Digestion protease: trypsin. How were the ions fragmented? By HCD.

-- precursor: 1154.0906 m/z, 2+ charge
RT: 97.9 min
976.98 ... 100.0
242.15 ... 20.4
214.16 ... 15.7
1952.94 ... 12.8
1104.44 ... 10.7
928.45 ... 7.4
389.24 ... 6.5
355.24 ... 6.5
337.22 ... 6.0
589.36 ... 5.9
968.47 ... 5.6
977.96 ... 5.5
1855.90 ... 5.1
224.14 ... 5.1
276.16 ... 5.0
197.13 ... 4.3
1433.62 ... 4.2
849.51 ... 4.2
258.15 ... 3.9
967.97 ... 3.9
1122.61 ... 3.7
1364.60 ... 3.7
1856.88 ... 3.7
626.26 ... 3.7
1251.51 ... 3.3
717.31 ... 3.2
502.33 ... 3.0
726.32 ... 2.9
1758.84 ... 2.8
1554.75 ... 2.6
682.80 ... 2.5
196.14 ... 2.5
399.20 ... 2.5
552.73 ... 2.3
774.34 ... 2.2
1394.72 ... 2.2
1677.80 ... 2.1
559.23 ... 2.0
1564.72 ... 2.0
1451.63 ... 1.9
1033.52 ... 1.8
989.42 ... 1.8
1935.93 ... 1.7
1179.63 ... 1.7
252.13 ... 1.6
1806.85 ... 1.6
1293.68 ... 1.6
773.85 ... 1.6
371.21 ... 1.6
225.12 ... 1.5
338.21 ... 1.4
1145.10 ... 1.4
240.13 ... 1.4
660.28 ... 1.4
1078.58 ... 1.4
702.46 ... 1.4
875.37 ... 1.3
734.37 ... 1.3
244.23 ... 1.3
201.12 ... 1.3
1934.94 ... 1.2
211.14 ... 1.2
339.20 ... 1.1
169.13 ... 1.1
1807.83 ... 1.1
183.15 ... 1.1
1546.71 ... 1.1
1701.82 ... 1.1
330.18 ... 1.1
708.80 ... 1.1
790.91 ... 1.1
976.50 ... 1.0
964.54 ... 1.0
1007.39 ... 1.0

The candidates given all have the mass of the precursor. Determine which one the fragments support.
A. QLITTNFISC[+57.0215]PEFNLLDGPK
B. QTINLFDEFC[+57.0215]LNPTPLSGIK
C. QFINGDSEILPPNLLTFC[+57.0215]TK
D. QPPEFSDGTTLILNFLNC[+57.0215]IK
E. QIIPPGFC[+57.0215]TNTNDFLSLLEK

Answer: E
Matched b and y fragment ions: 5 for A, 0 for B, 0 for C, 0 for D and 20 for E.

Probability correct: 99%
Identified fragments: 976.98 [y17^2] | 242.15 [b2] | 214.16 [a2] | 1952.94 [y17] | 928.45 [y16^2] | 389.24 [y3] | 355.24 [b3] | 337.22 [b3-H2O] | 589.36 [y5] | 968.47 [y17-NH3^2] | 1855.90 [y16] | 224.14 [b2-H2O] | 276.16 [y2] | 849.51 [y7] | 258.15 [y2-H2O] | 967.97 [y17-H2O^2] | 502.33 [y4] | 1758.84 [y15] | 1554.75 [y13] | 399.20 [int. PPGF] | 1394.72 [y12] | 559.23 [int. PPGFC[+57.0215]] | 1033.52 [y18^2] | 1935.93 [y17-NH3] | 1179.63 [y10] | 252.13 [int. PPG] | 1293.68 [y11] | 225.12 [b2-NH3] | 338.21 [b3-NH3] | 1145.10 [p-H2O^2] | 660.28 [int. PPGFC[+57.0215]T] | 1078.58 [y9] | 201.12 [int. LS] | 1934.94 [y17-H2O] | 211.14 [int. IP] | 183.15 [int. IP-CO] | 1701.82 [y14] | 964.54 [y8]